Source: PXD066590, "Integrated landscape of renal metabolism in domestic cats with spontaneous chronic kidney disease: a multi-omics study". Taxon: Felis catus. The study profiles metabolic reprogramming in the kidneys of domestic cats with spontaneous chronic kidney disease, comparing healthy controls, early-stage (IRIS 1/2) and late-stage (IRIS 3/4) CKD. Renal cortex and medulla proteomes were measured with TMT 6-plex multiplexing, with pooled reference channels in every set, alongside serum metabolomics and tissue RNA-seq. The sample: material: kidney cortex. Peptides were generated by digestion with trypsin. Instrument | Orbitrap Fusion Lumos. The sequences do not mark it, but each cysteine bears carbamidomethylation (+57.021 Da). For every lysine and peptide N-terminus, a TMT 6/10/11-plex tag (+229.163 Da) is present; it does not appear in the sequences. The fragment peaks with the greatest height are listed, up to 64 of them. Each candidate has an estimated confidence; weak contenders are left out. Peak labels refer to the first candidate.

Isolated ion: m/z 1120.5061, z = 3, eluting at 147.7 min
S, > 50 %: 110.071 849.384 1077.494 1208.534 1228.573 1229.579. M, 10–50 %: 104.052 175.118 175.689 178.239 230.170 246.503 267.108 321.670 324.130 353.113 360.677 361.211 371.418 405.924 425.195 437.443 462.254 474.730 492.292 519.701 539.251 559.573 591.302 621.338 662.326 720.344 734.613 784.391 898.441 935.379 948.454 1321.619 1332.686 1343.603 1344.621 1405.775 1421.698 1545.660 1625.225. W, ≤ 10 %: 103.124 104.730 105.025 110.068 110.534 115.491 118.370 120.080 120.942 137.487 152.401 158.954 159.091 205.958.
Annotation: {"b7": 1077.49, "b5": 849.38, "b8": 1208.53, "y10 M+1": 1229.58, "immonium H": 110.07, "y10": 1228.57, "b9": 1321.62, "b6": 948.45, "intact tag": 230.17, "y4": 492.29, "y1": 175.12, "b4": 720.34, "immonium M": 104.05, "y13": 1545.66, "y7": 898.44, "b3": 591.30, "y6": 784.39, "internal-GHE": 324.13, "b2": 462.25, "y11": 1343.60, "b1": 361.21, "internal-HE": 267.11, "y5": 621.34, "immonium F": 120.08}
Shortlist:
1. MTEEEVEMLVAGHEDSN(deam)GCINYEAFVR: 0.40
Precursor neutral mass: 3358.496 Da